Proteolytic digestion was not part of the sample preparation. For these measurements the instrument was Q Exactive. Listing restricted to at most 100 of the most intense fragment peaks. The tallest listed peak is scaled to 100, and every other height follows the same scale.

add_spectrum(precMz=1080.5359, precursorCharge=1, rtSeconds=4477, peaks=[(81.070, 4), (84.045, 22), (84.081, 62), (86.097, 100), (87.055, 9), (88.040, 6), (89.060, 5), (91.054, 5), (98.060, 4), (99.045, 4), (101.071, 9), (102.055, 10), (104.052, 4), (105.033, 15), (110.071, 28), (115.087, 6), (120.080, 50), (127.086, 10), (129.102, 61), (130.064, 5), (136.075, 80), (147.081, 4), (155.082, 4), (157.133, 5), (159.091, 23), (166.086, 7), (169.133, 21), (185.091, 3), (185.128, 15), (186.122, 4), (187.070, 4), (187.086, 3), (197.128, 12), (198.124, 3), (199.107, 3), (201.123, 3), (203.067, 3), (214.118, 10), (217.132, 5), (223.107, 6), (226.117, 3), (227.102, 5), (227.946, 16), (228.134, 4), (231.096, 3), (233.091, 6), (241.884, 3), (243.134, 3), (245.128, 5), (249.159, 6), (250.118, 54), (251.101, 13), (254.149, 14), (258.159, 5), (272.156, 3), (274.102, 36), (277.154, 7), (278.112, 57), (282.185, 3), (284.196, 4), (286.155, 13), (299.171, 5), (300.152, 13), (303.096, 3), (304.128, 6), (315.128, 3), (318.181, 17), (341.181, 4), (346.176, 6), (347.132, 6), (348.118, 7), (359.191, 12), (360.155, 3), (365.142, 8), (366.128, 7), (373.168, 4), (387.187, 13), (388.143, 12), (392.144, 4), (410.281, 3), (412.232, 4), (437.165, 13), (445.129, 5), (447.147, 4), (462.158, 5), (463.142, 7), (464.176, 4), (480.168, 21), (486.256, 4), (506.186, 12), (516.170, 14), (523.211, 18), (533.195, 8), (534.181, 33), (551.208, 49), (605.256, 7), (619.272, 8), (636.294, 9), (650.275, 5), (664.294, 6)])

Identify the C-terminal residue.
Leucine or isoleucine, symbol L/I.

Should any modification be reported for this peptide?
No modification to report.

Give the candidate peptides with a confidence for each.
NYSDAIVWL
P(correct): 0.99

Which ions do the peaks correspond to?
L/I immonium	86.097
Y immonium	136.075
b2+	278.112
a2+	250.118
b5+	551.208
internal-SDA	274.102
b5-NH3+	534.181
W immonium	159.091
b4+	480.168
a5+	523.211
y2+	318.181
internal-YSDA	437.165
internal-SDAI	387.187
internal-DAI	300.152
a1+	87.055
a6+	636.294
b5-H2O+	533.195
b3+	365.142
b4-NH3+	463.142
internal-YSD-H2O	348.118
internal-YSD	366.128
b6+	664.294
D immonium	88.040
b4-H2O+	462.158
internal-AIV	284.196